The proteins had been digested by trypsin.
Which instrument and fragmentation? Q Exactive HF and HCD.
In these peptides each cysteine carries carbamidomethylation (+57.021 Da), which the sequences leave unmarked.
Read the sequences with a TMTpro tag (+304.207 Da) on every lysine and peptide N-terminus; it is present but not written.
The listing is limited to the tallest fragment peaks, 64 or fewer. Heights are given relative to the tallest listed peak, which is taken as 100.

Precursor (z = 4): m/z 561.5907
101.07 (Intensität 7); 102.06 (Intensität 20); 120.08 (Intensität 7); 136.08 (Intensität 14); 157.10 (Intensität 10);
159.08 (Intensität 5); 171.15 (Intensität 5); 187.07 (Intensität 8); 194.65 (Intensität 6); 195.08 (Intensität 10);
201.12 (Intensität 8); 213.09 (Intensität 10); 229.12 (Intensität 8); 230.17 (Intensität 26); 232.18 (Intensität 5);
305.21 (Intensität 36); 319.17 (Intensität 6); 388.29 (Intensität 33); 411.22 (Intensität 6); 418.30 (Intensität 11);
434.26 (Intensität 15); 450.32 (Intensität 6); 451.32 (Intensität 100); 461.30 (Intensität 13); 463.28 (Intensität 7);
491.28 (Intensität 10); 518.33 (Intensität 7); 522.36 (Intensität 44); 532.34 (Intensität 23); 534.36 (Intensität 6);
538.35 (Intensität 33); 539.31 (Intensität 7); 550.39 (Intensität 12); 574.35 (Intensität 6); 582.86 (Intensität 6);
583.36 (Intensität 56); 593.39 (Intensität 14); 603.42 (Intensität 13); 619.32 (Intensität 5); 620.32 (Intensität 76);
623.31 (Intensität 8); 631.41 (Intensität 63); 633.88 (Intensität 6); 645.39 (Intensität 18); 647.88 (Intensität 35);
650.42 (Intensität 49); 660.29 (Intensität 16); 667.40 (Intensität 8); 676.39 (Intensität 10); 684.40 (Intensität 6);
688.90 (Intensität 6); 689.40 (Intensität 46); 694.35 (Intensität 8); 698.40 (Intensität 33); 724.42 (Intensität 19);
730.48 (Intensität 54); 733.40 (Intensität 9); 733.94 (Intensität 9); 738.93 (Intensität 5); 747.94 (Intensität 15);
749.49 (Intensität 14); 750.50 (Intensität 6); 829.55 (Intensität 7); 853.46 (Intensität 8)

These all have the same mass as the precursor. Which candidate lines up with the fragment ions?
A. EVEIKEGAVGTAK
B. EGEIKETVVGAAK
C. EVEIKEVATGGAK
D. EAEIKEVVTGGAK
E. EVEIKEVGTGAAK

Select B (EGEIKETVVGAAK). Tally of matched b and y ions: 3 for A, 13 for B, 3 for C, 3 for D and 5 for E.

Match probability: 99%
Peak labels:
- imm. E, 102.06
- int(VG), 157.10
- int(GE-CO), 159.08
- int(GE), 187.07
- int(TV), 201.12
- cleaved tag, 305.21
- b1, 434.26
- y1, 451.32
- a2, 463.28
- b2, 491.28
- y2, 522.36
- b5-H2O++, 574.35
- b5++, 583.36
- y3, 593.39
- b3, 620.32
- b6++, 647.88
- y4, 650.42
- b7-H2O++, 689.40
- b7++, 698.40
- b4, 733.40
- b8-H2O++, 738.93
- b8++, 747.94
- y5, 749.49
Likely interfering peptide: LGGVVVEGESK, charge 3, m/z 561.34; its peaks: b3 532.34, y2 538.35, b4 631.41, y3 667.40, y4 724.42, b5 730.48, b6 829.55, y5 853.46